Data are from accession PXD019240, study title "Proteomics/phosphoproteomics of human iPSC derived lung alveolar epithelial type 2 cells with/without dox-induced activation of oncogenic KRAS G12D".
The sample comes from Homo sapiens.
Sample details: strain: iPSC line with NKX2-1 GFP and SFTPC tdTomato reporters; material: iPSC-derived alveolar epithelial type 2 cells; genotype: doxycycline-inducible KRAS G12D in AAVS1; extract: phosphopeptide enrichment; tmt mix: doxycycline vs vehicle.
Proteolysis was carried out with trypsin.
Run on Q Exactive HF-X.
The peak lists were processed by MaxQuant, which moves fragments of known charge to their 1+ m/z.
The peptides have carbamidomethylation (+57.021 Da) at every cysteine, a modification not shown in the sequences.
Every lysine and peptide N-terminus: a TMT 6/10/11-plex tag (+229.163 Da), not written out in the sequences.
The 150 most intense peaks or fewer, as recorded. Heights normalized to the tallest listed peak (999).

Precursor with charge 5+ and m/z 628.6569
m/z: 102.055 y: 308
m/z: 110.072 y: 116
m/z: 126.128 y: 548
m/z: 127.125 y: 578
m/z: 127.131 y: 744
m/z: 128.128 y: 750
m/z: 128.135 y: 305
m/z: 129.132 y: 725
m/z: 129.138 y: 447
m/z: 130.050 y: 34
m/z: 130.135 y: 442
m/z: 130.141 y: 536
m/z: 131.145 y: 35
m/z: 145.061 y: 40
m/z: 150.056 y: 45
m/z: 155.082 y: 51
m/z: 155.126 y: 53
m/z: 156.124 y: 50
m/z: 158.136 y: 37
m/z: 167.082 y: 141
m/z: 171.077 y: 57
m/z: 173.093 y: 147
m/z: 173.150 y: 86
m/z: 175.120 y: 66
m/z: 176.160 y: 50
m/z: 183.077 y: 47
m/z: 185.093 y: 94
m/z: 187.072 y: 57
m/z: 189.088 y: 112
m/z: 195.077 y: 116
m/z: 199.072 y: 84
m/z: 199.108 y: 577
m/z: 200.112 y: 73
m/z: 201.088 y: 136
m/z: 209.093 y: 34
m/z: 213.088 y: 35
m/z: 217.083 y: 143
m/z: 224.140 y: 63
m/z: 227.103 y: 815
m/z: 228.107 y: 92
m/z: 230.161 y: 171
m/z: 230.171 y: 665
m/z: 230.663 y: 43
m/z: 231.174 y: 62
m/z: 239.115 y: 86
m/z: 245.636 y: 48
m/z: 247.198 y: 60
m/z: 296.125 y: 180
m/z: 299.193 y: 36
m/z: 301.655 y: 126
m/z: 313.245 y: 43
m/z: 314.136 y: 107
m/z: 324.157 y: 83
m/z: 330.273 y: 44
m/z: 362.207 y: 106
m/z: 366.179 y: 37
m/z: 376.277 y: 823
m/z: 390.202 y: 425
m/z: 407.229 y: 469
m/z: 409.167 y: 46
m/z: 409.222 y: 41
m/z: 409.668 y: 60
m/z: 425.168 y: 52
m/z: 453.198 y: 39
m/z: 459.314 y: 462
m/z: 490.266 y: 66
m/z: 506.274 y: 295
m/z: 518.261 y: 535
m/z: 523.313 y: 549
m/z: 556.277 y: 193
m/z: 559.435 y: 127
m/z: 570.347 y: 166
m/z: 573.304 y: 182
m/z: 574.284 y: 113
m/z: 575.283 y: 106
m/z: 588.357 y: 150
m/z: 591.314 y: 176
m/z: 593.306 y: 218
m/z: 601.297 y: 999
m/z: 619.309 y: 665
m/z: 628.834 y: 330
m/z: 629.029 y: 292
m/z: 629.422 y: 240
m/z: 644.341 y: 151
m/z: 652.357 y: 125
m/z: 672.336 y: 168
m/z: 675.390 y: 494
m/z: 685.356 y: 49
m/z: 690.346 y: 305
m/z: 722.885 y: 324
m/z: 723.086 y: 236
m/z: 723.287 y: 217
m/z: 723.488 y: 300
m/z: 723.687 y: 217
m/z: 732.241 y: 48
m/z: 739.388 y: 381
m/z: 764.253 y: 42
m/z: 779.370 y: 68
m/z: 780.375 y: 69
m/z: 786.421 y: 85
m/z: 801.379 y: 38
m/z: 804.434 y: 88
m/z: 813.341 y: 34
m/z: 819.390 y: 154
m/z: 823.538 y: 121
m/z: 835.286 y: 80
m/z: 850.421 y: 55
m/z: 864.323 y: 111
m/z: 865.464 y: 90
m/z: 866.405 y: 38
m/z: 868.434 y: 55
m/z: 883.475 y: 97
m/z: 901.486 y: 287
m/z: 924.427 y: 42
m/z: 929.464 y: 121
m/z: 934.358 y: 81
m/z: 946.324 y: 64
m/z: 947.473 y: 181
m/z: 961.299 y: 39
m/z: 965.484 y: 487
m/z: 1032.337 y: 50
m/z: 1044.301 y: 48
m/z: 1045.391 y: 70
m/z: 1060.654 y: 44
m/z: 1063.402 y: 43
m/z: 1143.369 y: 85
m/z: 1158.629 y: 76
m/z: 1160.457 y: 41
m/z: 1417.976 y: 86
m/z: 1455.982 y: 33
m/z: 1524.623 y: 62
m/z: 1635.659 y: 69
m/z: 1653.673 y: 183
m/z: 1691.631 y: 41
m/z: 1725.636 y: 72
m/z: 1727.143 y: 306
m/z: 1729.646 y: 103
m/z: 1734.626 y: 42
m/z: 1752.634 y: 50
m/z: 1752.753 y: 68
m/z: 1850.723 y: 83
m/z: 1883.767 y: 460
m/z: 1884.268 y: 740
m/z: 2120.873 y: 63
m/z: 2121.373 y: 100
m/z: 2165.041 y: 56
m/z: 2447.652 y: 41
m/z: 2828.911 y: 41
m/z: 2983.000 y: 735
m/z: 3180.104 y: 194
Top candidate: CQTAEADS[Phospho]ES[Phospho]DHEVPEPESEM[Oxidation]K
Match confidence: 0.99
PTMs: phosphorylation on S8, phosphorylation on S10 and oxidation on M21 | Mass error: -0.3 ppm | Bonds covered: 11 of 21 | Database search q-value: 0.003 | Protein: Condensin complex subunit 3 (NCAPG, Q9BPX3) | Protein's organism: Homo sapiens | Residues whose order the peaks leave open: A6-E16
Assigned peaks: 102.055: imm E, 110.072: imm H, 126.128: tag reporter, 127.125: tag reporter, 127.131: tag reporter, 128.128: tag reporter, 128.135: tag reporter, 129.132: tag reporter, 129.138: tag reporter, 130.135: tag reporter, 130.141: tag reporter, 131.145: tag reporter, 230.171: whole tag, 231.174: whole tag 13C, 296.125: internal-PES-H2O, 314.136: internal-PES, 324.157: internal-PEP, 362.207: a_1+, 366.179: internal-HEV, 376.277: y_1+, 390.202: b_1+, 453.198: internal-PEPE, 459.314: y_2-CH4SO+, 490.266: a_2+, 518.261: b_2+, 523.313: y_2+, 588.357: y_3-CH4SO+, 591.314: a_3+, 601.297: b_3-H2O+, 619.309: b_3+, 652.357: y_3+, 672.336: b_4-H2O+, 675.390: y_4-CH4SO+, 690.346: b_4+, 739.388: y_4+, 801.379: b_5-H2O+, 804.434: y_5-CH4SO+, 819.390: b_5+, 850.421: y_5-H2O+, 868.434: y_5+, 901.486: y_6-CH4SO+, 947.473: y_6-H2O+, 965.484: y_6+, 1850.723: b_14-H3PO4+